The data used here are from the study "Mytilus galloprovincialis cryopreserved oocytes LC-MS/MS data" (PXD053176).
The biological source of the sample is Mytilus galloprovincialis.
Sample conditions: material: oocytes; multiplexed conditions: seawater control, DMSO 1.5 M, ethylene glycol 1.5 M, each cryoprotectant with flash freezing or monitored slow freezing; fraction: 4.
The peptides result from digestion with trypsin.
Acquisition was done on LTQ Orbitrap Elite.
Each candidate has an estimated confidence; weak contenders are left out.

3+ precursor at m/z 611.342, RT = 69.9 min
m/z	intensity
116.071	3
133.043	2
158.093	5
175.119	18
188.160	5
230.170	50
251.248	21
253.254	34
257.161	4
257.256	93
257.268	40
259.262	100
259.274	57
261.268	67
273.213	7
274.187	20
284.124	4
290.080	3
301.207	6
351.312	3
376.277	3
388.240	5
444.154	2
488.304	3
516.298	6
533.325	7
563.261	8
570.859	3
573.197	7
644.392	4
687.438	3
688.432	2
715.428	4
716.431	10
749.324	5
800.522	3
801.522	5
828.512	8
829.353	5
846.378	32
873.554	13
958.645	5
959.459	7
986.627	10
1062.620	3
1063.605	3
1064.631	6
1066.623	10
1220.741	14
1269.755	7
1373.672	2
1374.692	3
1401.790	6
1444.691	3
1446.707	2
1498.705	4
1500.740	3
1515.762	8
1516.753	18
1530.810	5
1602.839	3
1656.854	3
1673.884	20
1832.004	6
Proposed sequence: (tmt)-ASQK(tmt)LPGEC(cam)EVR
Assignment confidence: near certain
Other possibilities: none close
Calculated mass: 1831.0028 Da
Explained intensity: 25%
Protein: Vitellogenin (MGAL_10B083961, A0A8B6F3S5)
Protein positions: 2250-2261
Residues whose order the peaks leave open: C9-E10
Identified fragments:
m/z 133.043: immonium C(cam)
m/z 158.093: y1-17
m/z 175.119: y1
m/z 230.170: whole tag
m/z 257.161: y2-17
m/z 273.213: a1
m/z 274.187: y2
m/z 301.207: b1
m/z 388.240: b2
m/z 488.304: a3
m/z 516.298: b3
m/z 563.261: y4
m/z 570.859: b7^2
m/z 749.324: y6
m/z 829.353: y7-17
m/z 846.378: y7
m/z 873.554: b4
m/z 959.459: y8
m/z 1269.755: b8
m/z 1832.004: parent